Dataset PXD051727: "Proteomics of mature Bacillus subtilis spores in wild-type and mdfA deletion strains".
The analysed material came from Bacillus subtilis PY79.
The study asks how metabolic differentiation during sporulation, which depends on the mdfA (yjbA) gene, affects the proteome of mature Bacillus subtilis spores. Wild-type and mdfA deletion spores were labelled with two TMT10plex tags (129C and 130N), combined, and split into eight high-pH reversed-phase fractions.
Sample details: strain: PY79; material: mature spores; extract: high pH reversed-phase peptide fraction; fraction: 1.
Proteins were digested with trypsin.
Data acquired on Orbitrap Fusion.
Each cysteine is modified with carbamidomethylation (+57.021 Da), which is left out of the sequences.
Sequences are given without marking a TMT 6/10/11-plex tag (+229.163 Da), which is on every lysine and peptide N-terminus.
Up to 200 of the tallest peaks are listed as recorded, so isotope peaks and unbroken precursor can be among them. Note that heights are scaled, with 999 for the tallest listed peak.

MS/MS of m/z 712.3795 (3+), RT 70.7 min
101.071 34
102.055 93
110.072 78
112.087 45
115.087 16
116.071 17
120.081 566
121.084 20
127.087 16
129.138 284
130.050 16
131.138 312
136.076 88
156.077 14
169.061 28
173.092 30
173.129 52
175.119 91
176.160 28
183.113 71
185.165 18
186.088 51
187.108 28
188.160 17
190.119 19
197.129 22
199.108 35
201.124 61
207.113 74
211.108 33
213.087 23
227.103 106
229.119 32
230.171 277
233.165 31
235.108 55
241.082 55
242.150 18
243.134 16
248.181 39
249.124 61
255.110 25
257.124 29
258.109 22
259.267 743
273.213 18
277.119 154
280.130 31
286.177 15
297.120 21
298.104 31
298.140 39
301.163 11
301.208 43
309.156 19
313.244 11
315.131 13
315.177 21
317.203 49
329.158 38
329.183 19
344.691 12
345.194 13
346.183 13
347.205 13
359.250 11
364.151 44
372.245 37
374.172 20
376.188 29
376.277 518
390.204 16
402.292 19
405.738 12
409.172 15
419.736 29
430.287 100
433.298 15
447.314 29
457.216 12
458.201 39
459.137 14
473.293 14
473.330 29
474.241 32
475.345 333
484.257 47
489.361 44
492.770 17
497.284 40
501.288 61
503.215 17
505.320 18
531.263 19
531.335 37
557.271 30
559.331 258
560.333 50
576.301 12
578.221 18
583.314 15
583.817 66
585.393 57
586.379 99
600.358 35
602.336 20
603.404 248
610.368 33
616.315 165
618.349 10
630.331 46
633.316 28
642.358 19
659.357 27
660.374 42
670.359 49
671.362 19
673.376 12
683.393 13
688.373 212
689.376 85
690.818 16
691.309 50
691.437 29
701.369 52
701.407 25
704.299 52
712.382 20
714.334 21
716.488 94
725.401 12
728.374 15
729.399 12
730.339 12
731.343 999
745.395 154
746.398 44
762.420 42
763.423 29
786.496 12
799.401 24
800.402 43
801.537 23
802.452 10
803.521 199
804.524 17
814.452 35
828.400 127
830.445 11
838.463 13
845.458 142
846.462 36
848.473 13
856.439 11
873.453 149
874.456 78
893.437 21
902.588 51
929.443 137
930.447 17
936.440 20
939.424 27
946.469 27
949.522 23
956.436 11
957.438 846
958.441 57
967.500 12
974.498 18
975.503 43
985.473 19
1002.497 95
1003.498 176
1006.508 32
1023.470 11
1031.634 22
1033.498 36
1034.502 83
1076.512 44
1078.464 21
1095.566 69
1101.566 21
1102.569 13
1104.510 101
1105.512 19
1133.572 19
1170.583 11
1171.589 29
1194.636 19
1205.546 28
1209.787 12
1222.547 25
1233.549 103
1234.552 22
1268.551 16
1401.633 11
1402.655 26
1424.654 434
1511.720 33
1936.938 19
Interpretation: AAEDDPEFEVSLQVK
Posterior probability: 0.99
Elemental formula: C89[13C]8H153N19[15N]2O32; Intensity explained: 53%; Precursor neutral mass: 2134.117 Da; Residues the ladder does not order: none
Peaks accounted for:
mz,ion
101.071,imm. Q
102.055,imm. E
120.081,imm. F
121.084,imm. F isotope
129.138,reporter ion
131.138,reporter ion
173.129,int(SL-CO)
183.113,int(SL-H2O)
187.108,int(VS)
199.108,int(PE-CO)
201.124,int(SL)
211.108,int(EV-H2O)
213.087,int(DP)
227.103,int(PE)
229.119,int(EV)
230.171,intact tag
242.150,int(LQ)
249.124,int(EF-CO)
273.213,a1
277.119,int(EF)
301.208,b1
329.183,int(SLQ)
359.250,y1-NH3
372.245,b2
374.172,int(PEF)
376.188,int(FEV)
376.277,y1
473.293,a3
475.345,y2
501.288,b3
503.215,int(PEFE)
585.393,y3-H2O
586.379,y3-NH3
603.404,y3
616.315,b4
712.382,precursor^3+
716.488,y4
731.343,b5
786.496,y5-NH3
800.402,a6
803.521,y5
804.524,y5 isotope
828.400,b6
873.453,y13-H2O^2+
902.588,y6
929.443,a7
930.447,a7 isotope
939.424,b7-H2O
957.438,b7
958.441,b7 isotope
1031.634,y7
1076.512,a8
1104.510,b8
1105.512,b8 isotope
1233.549,b9
1234.552,b9 isotope
1401.633,b11-H2O